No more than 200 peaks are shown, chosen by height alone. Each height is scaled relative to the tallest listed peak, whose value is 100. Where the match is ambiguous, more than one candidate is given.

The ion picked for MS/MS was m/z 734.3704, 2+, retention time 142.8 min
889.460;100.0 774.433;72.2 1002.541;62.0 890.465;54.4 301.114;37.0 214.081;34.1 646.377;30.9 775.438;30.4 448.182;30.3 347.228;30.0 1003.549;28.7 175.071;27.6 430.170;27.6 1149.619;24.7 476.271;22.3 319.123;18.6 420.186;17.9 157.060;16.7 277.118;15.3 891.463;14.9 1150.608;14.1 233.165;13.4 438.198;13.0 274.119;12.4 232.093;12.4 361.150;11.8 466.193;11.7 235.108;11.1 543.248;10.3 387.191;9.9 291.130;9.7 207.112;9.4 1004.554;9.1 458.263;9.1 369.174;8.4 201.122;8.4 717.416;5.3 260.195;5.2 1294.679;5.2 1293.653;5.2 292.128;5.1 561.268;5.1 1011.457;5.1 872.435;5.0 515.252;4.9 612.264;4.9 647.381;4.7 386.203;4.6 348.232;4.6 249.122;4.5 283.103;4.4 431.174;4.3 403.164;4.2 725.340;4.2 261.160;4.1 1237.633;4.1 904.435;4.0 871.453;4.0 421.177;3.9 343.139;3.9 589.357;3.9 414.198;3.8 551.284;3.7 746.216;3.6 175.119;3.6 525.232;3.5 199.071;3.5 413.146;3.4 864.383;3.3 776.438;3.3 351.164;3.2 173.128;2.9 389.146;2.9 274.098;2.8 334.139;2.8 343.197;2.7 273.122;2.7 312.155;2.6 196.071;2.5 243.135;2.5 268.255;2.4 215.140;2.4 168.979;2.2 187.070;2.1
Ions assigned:
mz,ion
889.460,y_9
774.433,y_8
1002.541,y_10
890.465,y_9+i
301.114,b_4-H2O
214.081,b_3-H2O
646.377,y_6
775.438,y_8+i
448.182,b_5-H2O
347.228,y_3
1003.549,y_10+i
175.071,b_2
1149.619,y_11
476.271,y_4
319.123,b_4
157.060,b_2-H2O
891.463,y_9+2i
233.165,int(FI-CO)
438.198,a_5
274.119,int(GSF-H2O)
232.093,b_3
466.193,b_5
235.108,int(SF)
291.130,a_4
207.112,int(SF-CO)
1004.554,y_10+2i
458.263,y_4-H2O
201.122,int(SL)
717.416,y_7
260.195,y_2
1293.653,y_13
292.128,int(GSF)
561.268,b_6-H2O
872.435,y_9-NH3
647.381,y_6+i
348.232,y_3+i
261.160,int(FI)
871.453,y_9-H2O
589.357,y_5
776.438,y_8+2i
173.128,int(SL-CO)
243.135,int(LE)
215.140,int(LE-CO)
Peptide: SSGSFIDGAGLESLK
Posterior probability: 99%
Other candidates: none in contention
PTMs: none; Calculated mass: 1466.7253 Da; Precursor error: +0.7 ppm; Cleavages seen: 12 of 14; Termini: one end was not made by the enzyme

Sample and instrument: Sample details: organism: Trichodesmium; material: colonies of mixed morphology; setting: open ocean surface, subtropical Atlantic; extract: SDS protein extract, tryptic digest. The sample was digested using trypsin. Recorded on Q Exactive HF.